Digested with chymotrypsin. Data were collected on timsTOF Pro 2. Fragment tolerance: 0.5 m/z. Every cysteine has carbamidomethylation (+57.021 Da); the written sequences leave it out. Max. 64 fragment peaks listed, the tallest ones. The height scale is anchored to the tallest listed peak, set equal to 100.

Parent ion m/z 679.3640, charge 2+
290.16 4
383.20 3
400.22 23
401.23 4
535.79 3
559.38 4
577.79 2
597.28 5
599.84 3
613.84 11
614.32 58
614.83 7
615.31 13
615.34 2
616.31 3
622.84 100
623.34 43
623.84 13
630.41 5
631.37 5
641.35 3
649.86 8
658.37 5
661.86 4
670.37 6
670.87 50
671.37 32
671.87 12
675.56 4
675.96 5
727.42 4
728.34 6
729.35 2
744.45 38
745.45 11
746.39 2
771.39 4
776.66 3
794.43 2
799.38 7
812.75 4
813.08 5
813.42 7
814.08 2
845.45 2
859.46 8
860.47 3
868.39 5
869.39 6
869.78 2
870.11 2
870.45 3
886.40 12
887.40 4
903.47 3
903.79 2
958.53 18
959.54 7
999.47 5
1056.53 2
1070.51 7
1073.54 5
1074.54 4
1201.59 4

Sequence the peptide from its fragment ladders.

The precursor is at m/z 679.3640, its charge is 2+, and its neutral mass is 1356.713 Da.

y series read C-terminus first; origin at water plus a proton (19.018):
y ion 559.38: +540.36 = an open gap
y ion 630.41: +71.03 = A
y ion 744.45: +114.04 = N
y ion 859.46: +115.01 = D
y ion 958.53: +99.07 = V
y ion 1073.54: +115.01 = D
y ion 1201.59: +128.05 = K/Q
Last y ion to MH+: 156.13 = R

b series | from N-terminus | start H+ (1.007):
b ion 400.22: +399.21 = an open gap
b ion 614.32: +214.10 = possibly D + V, or L/I + T
b ion 728.34: +114.02 = N
b ion 799.38: +71.04 = A
b ion 886.40: +87.02 = S
b ion 999.47: +113.07 = L/I
b ion 1070.51: +71.04 = A
Remaining mass between the last b ion and MH+ - H2O: 269.20 = possibly L/I + R

These steps get as far as R(K/Q)DVDNASLA[gap 269.20], leaving the gaps open. L is written for L/I.

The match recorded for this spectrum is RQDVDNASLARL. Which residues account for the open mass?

RL accounts for the 269.20 gap (calc. 269.185).
Peptide mass: 1356.711 Da (calculated).

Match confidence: very strong
Matched peaks:
b3-NH3: 383.20
b3: 400.22
b3 isotope: 401.23
y5: 559.38
b5-NH3: 597.28
b11²⁺: 613.84
b5: 614.32
y6: 630.41
parent-H2O²⁺: 670.37
y7-NH3: 727.42
b6: 728.34
b6 isotope: 729.35
y7: 744.45
y7 isotope: 745.45
a7: 771.39
b7: 799.38
y8: 859.46
y8 isotope: 860.47
b8-H2O: 868.39
b8-NH3: 869.39
b8: 886.40
b8 isotope: 887.40
y9: 958.53
y9 isotope: 959.54
b9: 999.47
y10-NH3: 1056.53
b10: 1070.51
y10: 1073.54
y10 isotope: 1074.54
y11: 1201.59